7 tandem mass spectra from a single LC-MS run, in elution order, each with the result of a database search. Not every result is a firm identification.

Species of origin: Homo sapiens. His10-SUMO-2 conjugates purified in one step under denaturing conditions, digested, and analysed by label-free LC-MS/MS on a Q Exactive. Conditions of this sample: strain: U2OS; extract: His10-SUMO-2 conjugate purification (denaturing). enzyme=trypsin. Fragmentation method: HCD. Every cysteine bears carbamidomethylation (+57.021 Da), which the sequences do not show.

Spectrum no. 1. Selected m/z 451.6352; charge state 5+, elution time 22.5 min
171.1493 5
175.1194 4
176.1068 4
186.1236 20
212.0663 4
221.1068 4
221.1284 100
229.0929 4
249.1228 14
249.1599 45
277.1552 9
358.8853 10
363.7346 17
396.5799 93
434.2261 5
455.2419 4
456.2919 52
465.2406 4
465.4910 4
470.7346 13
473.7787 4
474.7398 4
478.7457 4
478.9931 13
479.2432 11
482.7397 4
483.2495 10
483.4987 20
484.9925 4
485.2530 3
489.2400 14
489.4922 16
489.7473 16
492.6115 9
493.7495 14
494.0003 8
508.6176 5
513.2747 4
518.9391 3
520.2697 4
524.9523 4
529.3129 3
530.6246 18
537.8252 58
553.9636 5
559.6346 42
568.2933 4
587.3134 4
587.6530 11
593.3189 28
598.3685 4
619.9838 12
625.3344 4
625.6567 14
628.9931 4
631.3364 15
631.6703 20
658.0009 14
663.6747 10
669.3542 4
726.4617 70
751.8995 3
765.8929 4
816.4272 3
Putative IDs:
- TFNNTSNLRTHQRIHTGEK [high]
Precursor mass error: +1.5 ppm
Bonds covered: 7 of 18
Ion assignments: a2 (221.1284), b2 (249.1228), y4 (434.2261), y12^3+ (492.6115), y13^3+ (530.6246), y14^3+ (559.6346), y15^3+ (593.3189), y16^3+ (631.3364), y16^3+ isotope (631.6703), y17^3+ (669.3542)

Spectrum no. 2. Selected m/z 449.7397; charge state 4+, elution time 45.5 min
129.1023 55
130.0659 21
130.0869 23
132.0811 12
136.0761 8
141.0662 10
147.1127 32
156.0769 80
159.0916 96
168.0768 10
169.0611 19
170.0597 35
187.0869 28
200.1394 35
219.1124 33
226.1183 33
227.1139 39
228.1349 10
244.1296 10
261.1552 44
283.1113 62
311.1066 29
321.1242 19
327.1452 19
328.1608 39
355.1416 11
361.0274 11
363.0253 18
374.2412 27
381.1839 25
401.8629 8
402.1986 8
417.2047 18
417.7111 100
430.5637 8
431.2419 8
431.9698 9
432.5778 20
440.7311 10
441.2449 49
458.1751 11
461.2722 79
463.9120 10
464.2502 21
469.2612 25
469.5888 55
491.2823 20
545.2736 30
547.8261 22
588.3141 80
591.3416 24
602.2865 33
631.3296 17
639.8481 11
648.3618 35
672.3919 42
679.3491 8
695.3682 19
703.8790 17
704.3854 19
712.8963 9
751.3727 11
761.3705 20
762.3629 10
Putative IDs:
- QGWQNSIRHNLSLNK selected as M+1 [high]
Bonds covered: 8 of 14
Ion assignments: y1-18 (129.1023), y1-17 (130.0869), y1 (147.1127), imm. W (159.0916), b2-18 (168.0768), b2-17 (169.0611), y2-17 (244.1296), y2 (261.1552), b3-17 (355.1416), y3 (374.2412), y11^3+ (432.5778), y4 (461.2722), y8^2+ (491.2823), b9-18^2+ (545.2736), y9^2+ (547.8261), y10^2+ (591.3416), b10-18^2+ (602.2865), y11-17^2+ (639.8481), y11^2+ (648.3618), y12-17^2+ (703.8790), y12-17^2+ isotope (704.3854)

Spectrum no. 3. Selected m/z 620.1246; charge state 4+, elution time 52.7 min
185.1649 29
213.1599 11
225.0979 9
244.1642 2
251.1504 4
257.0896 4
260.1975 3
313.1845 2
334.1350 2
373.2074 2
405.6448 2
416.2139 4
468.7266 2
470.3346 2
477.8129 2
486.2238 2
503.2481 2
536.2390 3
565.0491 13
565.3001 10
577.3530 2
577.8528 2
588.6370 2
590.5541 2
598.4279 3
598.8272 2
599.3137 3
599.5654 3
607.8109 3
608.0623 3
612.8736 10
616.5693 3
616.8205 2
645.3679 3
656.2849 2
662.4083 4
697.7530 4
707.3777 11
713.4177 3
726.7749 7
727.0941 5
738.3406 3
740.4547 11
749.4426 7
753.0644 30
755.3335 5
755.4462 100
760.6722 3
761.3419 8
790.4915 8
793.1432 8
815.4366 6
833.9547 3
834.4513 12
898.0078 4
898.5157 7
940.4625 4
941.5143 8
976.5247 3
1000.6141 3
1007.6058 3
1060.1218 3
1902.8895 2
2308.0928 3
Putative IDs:
- VISSANRAVVGVVAGGGRIDKPILK selected as M+1 [high]
Bonds covered: 10 of 24
Ion assignments: a2 (185.1649), b2 (213.1599), y2 (260.1975), y4 (470.3346), y11^2+ (577.3530), y11^2+ isotope (577.8528), y5 (598.4279), y12^2+ (612.8736), y13^2+ (662.4083), y15^2+ (740.4547), y23^3+ (755.4462), y24^3+ (793.1432), b9 (898.5157)

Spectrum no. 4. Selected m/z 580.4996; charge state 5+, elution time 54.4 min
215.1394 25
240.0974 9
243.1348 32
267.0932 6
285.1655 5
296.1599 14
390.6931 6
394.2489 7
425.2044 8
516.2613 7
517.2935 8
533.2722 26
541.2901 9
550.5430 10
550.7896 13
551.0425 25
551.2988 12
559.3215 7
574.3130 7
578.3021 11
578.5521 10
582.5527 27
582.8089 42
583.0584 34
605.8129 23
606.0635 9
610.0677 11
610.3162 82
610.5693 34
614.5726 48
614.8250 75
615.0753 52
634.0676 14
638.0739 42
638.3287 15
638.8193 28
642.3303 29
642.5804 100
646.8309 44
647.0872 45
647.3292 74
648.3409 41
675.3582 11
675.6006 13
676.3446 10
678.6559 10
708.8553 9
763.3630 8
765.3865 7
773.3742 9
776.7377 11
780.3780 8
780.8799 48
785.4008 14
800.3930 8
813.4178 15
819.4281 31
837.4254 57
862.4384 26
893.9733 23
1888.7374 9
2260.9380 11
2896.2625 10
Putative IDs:
- EALEQQRQQLLTERQNFHMEQLK selected as M+1 [moderate]
Ion assignments: b3-18 (296.1599), b4-18 (425.2044), y4 (517.2935), y5 (648.3409), y12^2+ (780.8799), y6 (785.4008), y13^2+ (837.4254), y14^2+ (893.9733)

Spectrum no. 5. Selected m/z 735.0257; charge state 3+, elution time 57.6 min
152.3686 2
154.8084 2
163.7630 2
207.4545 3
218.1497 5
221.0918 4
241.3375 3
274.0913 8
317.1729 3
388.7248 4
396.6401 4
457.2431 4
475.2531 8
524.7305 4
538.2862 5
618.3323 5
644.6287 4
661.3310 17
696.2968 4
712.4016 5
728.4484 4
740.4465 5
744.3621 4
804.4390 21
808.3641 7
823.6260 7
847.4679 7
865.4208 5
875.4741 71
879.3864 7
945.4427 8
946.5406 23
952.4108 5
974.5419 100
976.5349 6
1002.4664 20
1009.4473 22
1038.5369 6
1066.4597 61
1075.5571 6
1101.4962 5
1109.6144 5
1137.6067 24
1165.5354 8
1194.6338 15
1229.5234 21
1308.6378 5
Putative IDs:
- AYNLRSVAVYGGGSM(+15.99)WEQAK [very high]
Precursor mass error: +1.1 ppm
Bonds covered: 11 of 19
Ion assignments: y2 (218.1497), internal YG (221.0918), y4-18 (457.2431), y4 (475.2531), y10-18^2+ (524.7305), b5 (618.3323), y5 (661.3310), b7 (804.4390), y6 (808.3641), b8 (875.4741), y9-64 (945.4427), y8 (952.4108), b9 (974.5419), y10-64 (1002.4664), y9 (1009.4473), y10 (1066.4597), a10 (1109.6144), b10 (1137.6067), y11-64 (1165.5354), b11 (1194.6338), y11 (1229.5234)

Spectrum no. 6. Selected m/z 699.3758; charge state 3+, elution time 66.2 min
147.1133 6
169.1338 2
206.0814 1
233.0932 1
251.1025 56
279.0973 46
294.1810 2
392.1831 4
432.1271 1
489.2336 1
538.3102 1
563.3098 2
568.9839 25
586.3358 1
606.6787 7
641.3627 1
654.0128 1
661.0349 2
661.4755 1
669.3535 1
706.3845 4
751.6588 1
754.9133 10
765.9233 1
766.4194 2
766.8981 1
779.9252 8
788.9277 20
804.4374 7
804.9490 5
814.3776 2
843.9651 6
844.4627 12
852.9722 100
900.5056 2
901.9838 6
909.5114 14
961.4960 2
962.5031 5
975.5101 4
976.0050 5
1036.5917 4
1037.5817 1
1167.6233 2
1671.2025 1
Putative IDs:
- DYLPVGQRMPGTRFIAFK [high]
Precursor mass error: +0.9 ppm
Bonds covered: 9 of 17
Ion assignments: y1 (147.1133), a2 (251.1025), b2 (279.0973), y2 (294.1810), b3 (392.1831), b4 (489.2336), internal PVGQR (538.3102), y15^3+ (568.9839), y16^3+ (606.6787), y17^3+ (661.0349), internal PVGQRM (669.3535), y13^2+ (754.9133), y14^2+ (804.4374), y15-18^2+ (843.9651), y15-17^2+ (844.4627), y15^2+ (852.9722), y16-18^2+ (900.5056), b16^2+ (901.9838), y16^2+ (909.5114), b17^2+ (975.5101), b17^2+ isotope (976.0050), y9 (1036.5917), y10 (1167.6233)

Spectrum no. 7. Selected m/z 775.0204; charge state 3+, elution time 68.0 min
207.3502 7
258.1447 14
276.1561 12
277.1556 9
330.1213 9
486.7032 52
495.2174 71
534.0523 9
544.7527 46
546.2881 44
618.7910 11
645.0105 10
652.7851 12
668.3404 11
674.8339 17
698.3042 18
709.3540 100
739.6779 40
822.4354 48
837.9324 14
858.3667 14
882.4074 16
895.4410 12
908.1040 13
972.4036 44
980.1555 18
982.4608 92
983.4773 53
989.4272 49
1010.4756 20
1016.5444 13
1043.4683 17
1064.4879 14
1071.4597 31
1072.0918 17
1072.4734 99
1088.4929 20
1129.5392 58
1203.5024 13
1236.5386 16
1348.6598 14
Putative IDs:
- (+42.01)-M(+15.99)NCDRVFNVFCLYGNVEK [high]
Precursor mass error: +7.0 ppm
Bonds covered: 7 of 17
Ion assignments: y2-18 (258.1447), y2 (276.1561), y5 (546.2881), y6 (709.3540), y7 (822.4354), y8 (982.4608), y16^2+ (1010.4756), y9 (1129.5392)